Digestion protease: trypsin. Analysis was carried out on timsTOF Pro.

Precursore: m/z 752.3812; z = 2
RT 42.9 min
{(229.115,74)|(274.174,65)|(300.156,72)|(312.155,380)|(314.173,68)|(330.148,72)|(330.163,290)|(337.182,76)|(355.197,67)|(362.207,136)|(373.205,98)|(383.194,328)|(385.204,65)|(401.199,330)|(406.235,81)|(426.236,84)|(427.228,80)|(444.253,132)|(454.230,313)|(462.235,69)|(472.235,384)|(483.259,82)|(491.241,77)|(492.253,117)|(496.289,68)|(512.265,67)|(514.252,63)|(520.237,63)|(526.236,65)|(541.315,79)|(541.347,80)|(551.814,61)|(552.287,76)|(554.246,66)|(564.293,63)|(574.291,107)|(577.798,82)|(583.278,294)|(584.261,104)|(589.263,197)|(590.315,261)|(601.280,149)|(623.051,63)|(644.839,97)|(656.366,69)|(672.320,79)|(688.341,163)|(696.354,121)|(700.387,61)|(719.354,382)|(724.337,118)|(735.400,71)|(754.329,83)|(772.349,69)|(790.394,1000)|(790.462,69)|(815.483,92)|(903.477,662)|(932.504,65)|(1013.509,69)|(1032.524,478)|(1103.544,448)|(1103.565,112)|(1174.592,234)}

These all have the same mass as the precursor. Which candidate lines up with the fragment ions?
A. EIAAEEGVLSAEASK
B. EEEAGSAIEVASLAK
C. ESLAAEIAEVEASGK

(C)
Tally of matched b and y ions: 3 for A, 0 for B and 15 for C.

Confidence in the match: high
Annotated peaks:
  362.207 y4
  491.241 y5
  590.315 y6
  719.354 y7
  790.394 y8
  903.477 y9
  1032.524 y10
  1103.565 y11
  552.287 y11++
  1174.592 y12
  330.163 b3
  401.199 b4
  472.235 b5
  601.280 b6
  1013.509 b10
  312.155 b3-H2O
  383.194 b4-H2O
  454.230 b5-H2O
  583.278 b6-H2O
  696.354 b7-H2O
  373.205 a4
  300.156 AEV internal
  314.173 AEI internal
  385.204 LAAE internal